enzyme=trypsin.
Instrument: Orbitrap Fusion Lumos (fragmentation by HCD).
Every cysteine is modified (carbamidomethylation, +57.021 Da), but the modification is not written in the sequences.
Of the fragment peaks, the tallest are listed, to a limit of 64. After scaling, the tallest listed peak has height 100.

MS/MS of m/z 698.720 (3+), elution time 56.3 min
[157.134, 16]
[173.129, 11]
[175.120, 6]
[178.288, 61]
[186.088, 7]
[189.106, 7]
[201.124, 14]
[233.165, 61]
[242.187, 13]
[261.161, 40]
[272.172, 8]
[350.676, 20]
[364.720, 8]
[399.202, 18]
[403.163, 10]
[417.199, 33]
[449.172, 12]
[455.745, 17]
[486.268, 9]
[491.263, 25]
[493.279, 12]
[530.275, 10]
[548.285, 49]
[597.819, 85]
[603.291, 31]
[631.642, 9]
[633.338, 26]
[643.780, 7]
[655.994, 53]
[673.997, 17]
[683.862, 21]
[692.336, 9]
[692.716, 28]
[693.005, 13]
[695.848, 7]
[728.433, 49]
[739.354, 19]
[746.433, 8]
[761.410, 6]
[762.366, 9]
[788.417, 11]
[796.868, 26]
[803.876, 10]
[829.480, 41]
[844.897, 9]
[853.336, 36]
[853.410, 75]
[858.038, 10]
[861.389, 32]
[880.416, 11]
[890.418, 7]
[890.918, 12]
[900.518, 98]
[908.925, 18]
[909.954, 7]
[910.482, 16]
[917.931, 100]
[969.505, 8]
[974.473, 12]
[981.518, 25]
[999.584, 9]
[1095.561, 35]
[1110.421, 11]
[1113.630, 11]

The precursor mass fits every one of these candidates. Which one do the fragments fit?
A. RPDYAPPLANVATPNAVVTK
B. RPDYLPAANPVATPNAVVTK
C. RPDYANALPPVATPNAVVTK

A, RPDYAPPLANVATPNAVVTK. Count of matched b and y ions: 19 for A, 11 for B and 13 for C.

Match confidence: very strong, 98%
Interpreted peaks: 728.433 y7 | 364.720 y7(2+) | 829.480 y8 | 900.518 y9 | 999.584 y10 | 1113.630 y11 | 746.433 y15(2+) | 603.291 b5 | 350.676 b6(2+) | 399.202 b7(2+) | 910.482 b8 | 455.745 b8(2+) | 981.518 b9 | 491.263 b9(2+) | 1095.561 b10 | 548.285 b10(2+) | 597.819 b11(2+) | 633.338 b12(2+) | 683.862 b13(2+) | 692.716 p-18(3+) | 173.129 int. VT-28 | 186.088 int. AN | 201.124 int. VT | 493.279 int. PPLAN